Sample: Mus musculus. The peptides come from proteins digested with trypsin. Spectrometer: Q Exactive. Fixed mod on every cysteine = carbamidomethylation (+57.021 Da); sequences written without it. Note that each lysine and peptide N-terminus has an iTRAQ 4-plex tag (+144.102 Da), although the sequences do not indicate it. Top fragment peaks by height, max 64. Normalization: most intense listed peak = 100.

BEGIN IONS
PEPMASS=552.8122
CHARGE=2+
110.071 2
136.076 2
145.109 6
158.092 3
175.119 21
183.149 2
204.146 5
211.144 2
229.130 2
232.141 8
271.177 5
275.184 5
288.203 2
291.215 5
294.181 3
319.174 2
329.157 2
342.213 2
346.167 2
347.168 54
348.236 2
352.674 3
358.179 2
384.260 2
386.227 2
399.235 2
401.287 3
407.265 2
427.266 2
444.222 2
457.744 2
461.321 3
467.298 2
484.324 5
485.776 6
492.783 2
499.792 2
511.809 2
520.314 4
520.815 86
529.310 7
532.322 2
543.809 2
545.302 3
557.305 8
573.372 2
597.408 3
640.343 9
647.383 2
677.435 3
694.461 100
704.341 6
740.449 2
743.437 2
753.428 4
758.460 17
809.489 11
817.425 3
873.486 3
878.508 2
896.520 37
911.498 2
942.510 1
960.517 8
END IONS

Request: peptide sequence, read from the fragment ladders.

In neutral form, the 2+ precursor at m/z 552.8122 has a mass of 1103.610 Da.

y ladder from the C-terminus, baseline water + proton = 19.018:
y1 175.119: +156.101 = R
y2 288.203: +113.084 = L/I
y3 401.287: +113.084 = L/I
y ion 758.460: +357.173 = an unread stretch
y ion 873.486: +115.026 = D
Mass difference, last y ion to MH+: 231.13 = S with the terminal +144.10

b-ion ladder, read starting at the N-terminus, from a single proton (1.007):
b1 232.141: +231.134 = S with the terminal +144.10
b2 347.168: +115.027 = D
b3 444.222: +97.054 = P
b4 557.305: +113.083 = L/I
b5 704.341: +147.036 = M(+15.99)
b6 817.425: +113.084 = L/I
Last b -> MH+ - H2O (whole peptide): 269.18 = a gap, perhaps L/I + R

The match is the peptide SDPIM[Oxidation]LLR. Its calculated mass is 1103.613 Da. These steps cannot tell L from I.

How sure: 0.99
Matched peaks:
whole tag: 145.11
y(1)-NH3: 158.09
y(1): 175.12
a(1): 204.15
b(1): 232.14
y(2)-NH3: 271.18
y(2): 288.20
a(2): 319.17
b(2)-H2O: 329.16
b(2): 347.17
int(PIM[Oxidation]): 358.18
y(3)-NH3: 384.26
y(3): 401.29
b(3): 444.22
y(4)-CH4SO: 484.32
precursor-CH4SO++: 520.82
a(4): 529.31
precursor-H2O++: 543.81
b(4): 557.31
y(5)-CH4SO: 597.41
b(5)-CH4SO: 640.34
y(6)-CH4SO: 694.46
b(5): 704.34
b(6)-CH4SO: 753.43
y(6): 758.46
y(7)-CH4SO: 809.49
b(6): 817.43
y(7): 873.49